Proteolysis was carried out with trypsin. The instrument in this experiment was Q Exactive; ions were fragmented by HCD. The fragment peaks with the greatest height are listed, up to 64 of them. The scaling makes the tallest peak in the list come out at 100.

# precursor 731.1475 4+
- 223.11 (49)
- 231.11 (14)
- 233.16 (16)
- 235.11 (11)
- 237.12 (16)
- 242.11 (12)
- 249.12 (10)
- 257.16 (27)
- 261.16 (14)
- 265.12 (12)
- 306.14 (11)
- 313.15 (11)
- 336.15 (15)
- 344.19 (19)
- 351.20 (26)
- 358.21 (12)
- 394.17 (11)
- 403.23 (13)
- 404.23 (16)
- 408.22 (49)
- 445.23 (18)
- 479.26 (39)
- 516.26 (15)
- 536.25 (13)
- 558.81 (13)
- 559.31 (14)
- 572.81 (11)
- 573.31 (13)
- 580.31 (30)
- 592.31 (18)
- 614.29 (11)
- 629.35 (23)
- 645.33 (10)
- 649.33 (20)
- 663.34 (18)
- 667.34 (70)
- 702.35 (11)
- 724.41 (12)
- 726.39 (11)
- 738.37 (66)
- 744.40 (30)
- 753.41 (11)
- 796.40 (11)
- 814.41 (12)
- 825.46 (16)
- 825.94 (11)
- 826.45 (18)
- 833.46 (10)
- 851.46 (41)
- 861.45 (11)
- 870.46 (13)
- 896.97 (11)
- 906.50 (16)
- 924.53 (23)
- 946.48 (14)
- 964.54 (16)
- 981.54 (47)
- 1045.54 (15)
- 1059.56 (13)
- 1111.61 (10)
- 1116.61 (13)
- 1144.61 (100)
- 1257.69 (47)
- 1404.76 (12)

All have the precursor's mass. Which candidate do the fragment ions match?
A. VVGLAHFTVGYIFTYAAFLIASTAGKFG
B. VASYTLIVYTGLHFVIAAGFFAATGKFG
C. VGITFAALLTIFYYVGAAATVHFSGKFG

Chosen: A (VVGLAHFTVGYIFTYAAFLIASTAGKFG). The counts of b and y ions that match are 21 for A, 6 for B and 4 for C.

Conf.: 0.99
Ion assignments: y2 (223.11); internal-FT-18 (231.11); internal-IF-28 (233.16); internal-YA (235.11); internal-TY-28 (237.12); internal-FT (249.12); internal-AGK (257.16); internal-IF (261.16); internal-TY (265.12); internal-YAA (306.14); internal-TYA (336.15); y3 (351.20); internal-TAGK (358.21); internal-AAFL (403.23); b8-18^2+ (404.23); y4 (408.22); y5 (479.26); b11^2+ (572.81); b11^2+ iso1 (573.31); y6 (580.31); b12^2+ (629.35); y7-18 (649.33); y7 (667.34); b7 (724.41); y8 (738.37); b14-18^2+ (744.40); b14^2+ (753.41); b8 (825.46); b15-18^2+ (825.94); y9-18 (833.46); y9 (851.46); b16-18^2+ (861.45); b16^2+ (870.46); b17-18^2+ (896.97); b9 (924.53); y10 (964.54); b10 (981.54); y11 (1111.61); a11 (1116.61); b11 (1144.61); b12 (1257.69); b13 (1404.76)